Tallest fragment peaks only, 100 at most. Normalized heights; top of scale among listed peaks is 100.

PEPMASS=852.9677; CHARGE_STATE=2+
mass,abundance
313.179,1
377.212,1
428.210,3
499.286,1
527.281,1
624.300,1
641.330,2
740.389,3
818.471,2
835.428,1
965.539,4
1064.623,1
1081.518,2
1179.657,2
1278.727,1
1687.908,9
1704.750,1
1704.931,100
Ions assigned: y3 +TTR at 377.212, y7 at 818.471, y8 +F at 965.539, y9 +V at 1064.623, b4 at 428.210, b5 +V at 527.281, b6 +N at 641.330, b7 +V at 740.389, b6-NH3 at 624.300, a5 at 499.286, p at 1704.931
Candidate peptides:
  [+26.0157]-KGTDVNVFNTILTTR, probability 25%
Precursor neutral mass: 1703.921 Da

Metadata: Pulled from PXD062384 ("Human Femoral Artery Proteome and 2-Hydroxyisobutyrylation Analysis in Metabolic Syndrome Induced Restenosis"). The sample derives from Homo sapiens. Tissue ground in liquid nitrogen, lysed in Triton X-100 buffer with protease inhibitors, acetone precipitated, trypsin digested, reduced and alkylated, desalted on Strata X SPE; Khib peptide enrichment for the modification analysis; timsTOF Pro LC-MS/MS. Proteolysis: trypsin. The instrument was timsTOF Pro. These are deconvoluted peaks, so an ion of higher charge, the precursor included, can appear at its 1+ m/z.